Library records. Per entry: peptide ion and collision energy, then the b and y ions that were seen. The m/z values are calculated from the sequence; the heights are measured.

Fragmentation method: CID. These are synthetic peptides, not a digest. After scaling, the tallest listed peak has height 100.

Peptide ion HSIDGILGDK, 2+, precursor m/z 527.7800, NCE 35
225.098 43 b2
262.140 5 y2
301.679 3 y6++
319.161 20 y3
338.182 4 b3
397.214 2 b8++
432.245 16 y4
453.209 36 b4
510.231 25 b5
602.351 52 y6
623.315 13 b6
717.378 32 y7
736.399 19 b7
793.420 5 b8
830.462 90 y8
908.447 25 b9
917.494 100 y9

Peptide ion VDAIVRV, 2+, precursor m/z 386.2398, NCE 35
118.086 3 y1
215.103 55 b2
243.674 2 y4++
274.187 10 y2
279.192 3 y5++
286.140 25 b3
327.700 20 b6++
336.706 18 y6++
373.256 90 y3
399.224 19 b4
486.340 28 y4
498.292 4 b5
557.377 100 y5
654.393 14 b6
672.404 15 y6

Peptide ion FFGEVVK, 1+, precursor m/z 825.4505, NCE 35
246.181 5 y2
295.144 19 b2
345.250 29 y3
352.166 13 b3
474.292 10 y4
481.208 61 b4
531.314 41 y5
580.277 100 b5
678.382 14 y6
679.345 52 b6

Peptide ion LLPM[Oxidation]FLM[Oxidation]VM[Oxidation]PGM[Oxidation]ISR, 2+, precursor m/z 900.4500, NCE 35
665.322 1 y11++
676.345 16 y6
731.416 2 b6
787.366 100 y13++
823.380 8 y7
878.451 3 b7
922.448 2 y8
977.520 5 b8
1069.484 4 y9
1124.555 12 b9
1182.568 2 y10
1329.636 2 y11
1625.781 1 b14

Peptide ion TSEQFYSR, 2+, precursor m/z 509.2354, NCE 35
175.119 19 y1
189.087 27 b2
262.151 53 y2
286.645 2 y4++
318.130 9 b3
350.674 3 y5++
415.196 30 y6++
425.214 81 y3
446.188 26 b4
458.712 20 y7++
572.283 100 y4
593.257 22 b5
700.341 83 y5
756.320 12 b6
829.384 84 y6
843.352 8 b7
916.416 7 y7

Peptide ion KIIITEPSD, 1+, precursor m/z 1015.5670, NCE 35
318.130 3 y3
355.270 1 b3
468.354 9 b4
569.402 7 b5
661.304 3 y6
698.445 100 b6
774.388 3 y7
795.497 3 b7
882.529 8 b8